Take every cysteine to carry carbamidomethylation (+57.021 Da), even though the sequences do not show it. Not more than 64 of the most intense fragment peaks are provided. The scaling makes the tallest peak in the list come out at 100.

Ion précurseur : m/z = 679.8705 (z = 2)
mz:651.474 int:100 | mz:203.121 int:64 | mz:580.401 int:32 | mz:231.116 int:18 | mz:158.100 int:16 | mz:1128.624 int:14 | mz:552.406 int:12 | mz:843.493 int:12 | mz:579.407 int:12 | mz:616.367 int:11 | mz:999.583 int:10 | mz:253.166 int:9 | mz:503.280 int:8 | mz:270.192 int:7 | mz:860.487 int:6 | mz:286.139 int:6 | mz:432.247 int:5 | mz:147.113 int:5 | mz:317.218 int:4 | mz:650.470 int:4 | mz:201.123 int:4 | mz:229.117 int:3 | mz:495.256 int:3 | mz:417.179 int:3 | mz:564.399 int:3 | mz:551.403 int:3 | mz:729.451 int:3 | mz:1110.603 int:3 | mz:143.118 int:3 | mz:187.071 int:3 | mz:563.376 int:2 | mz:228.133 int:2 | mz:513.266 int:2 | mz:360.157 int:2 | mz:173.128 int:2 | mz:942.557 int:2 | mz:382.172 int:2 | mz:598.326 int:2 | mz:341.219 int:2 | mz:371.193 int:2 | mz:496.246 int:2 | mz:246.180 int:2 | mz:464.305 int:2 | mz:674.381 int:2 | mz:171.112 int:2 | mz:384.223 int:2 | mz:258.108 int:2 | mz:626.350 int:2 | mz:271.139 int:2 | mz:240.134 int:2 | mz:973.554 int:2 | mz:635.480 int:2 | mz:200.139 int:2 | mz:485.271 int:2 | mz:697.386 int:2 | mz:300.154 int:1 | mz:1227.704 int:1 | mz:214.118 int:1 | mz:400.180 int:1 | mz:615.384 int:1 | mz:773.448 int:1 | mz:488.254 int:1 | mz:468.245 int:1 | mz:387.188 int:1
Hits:
1. MVEGVNILAN(+0.98)AVK: 99%
Mods: deamidation on N10
Theoretical neutral mass: 1357.7275 Da
Precursor mass error: -0.8 ppm
Share of listed intensity explained: 41%
Backbone bonds with an ion: 12 of 12
Protein match: Chaperonin GroEL (groEL, Q1LQS4)
Location: 16-28
Taxon: Cupriavidus metallidurans
Observed mass: 1357.726 Da
Order not shown by the fragments: none
Assigned peaks:
147.113 → y1
203.121 → a2
231.116 → b2
246.180 → y2
258.108 → int AN(+0.98)A
271.139 → int GVN
286.139 → int VEG
300.154 → int LAN(+0.98)
317.218 → y3
341.219 → int NIL
360.157 → b3
371.193 → int LAN(+0.98)A
384.223 → int GVNI
400.180 → int EGVN
417.179 → b4
432.247 → y4
503.280 → y5
616.367 → y6
729.451 → y7
843.493 → y8
942.557 → y9
999.583 → y10
1110.603 → y11-H2O
1128.624 → y11
1227.704 → y12

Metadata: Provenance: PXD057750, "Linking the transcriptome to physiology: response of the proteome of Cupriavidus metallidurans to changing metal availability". The sample was sourced from Cupriavidus metallidurans CH34. Sample conditions: medium: Tris-buffered mineral salt medium with sodium gluconate. Protease for the digest: trypsin. How were the spectra acquired? On Orbitrap Exploris 480, using HCD.